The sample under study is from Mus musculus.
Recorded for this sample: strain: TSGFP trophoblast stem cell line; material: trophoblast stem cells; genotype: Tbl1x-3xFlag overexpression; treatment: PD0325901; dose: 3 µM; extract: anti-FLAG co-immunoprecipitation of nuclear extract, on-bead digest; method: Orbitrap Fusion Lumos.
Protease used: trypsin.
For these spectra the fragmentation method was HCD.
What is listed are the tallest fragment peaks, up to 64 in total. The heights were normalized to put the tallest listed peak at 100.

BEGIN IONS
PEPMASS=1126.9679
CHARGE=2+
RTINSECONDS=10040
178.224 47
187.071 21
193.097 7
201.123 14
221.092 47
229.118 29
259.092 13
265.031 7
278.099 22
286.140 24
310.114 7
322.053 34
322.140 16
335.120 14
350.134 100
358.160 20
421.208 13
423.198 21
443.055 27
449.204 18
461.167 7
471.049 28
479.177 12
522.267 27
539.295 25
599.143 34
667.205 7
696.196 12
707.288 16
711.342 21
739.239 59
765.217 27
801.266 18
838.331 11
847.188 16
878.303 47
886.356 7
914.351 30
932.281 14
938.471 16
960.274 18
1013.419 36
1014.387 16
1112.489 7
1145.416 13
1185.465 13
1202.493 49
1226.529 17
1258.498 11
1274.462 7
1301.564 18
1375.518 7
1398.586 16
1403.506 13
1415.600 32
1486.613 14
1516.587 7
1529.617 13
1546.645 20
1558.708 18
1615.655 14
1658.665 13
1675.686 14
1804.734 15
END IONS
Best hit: YGEVEEMNVC(mmts)DNLGDHLVGN
Confidence: almost certain
Alternative assignments: none
Molecular formula: C92H141N25O35S3
Mass error: +1.3 ppm
Explained intensity: 44%
Bonds covered: 11 of 19
Protein match: Splicing factor U2AF 35 kDa subunit (U2af1, Q9D883)
Position in protein: 93-112
Protein's organism: Mus musculus
Annotation: y(5) at 539.295, y(7) at 711.342, y(9) at 938.471, y(11) at 1202.493, y(12) at 1301.564, y(13) at 1415.600, y(14) at 1546.645, y(15) at 1675.686, y(16) at 1804.734, b(2) at 221.092, b(3) at 350.134, b(4) at 449.204, b(6) at 707.288, b(7) at 838.331, y(5)-NH3 at 522.267, y(11)-NH3 at 1185.465, y(13)-NH3 at 1398.586, y(14)-NH3 at 1529.617, y(15)-NH3 at 1658.665, a(2) at 193.097, a(3) at 322.140, a(4) at 421.208, int GEV at 286.140, int GDH at 310.114, int EVE at 358.160, int LGDH at 423.198